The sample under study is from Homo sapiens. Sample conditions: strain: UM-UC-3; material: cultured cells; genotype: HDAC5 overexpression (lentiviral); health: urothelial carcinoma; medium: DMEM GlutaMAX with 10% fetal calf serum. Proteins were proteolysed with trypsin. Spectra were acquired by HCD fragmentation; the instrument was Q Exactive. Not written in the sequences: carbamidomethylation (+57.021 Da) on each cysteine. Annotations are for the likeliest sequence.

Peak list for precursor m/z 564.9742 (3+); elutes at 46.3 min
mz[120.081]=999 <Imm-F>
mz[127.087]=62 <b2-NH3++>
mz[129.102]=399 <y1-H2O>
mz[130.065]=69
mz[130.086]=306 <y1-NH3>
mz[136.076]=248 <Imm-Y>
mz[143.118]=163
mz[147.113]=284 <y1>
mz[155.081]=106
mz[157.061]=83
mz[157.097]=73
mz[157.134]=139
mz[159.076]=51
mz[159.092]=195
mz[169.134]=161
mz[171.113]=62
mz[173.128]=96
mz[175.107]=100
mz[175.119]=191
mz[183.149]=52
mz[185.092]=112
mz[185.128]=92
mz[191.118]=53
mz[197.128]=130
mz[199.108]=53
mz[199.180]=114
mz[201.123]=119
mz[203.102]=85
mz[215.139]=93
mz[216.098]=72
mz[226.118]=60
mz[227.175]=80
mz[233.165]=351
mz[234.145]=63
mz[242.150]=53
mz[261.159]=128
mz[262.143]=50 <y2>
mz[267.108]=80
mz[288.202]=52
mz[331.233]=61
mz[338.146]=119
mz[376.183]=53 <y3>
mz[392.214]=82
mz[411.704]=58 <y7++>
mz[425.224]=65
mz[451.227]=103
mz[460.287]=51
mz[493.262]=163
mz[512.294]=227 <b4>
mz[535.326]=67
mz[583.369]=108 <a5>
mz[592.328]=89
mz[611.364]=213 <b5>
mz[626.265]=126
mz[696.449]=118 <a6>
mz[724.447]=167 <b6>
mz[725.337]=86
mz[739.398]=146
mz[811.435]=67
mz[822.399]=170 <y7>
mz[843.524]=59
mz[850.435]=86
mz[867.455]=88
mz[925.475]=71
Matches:
* RLNQVIFPVSYNDK: 99%
Modifications: none
Chemical formula: C77H121N21O22
Precursor mass error: +0.7 ppm
Protein's organism: Homo sapiens
Precursor neutral mass: 1691.901 Da
Order not fixed by the main ion series: R1-Q4, P8-Y11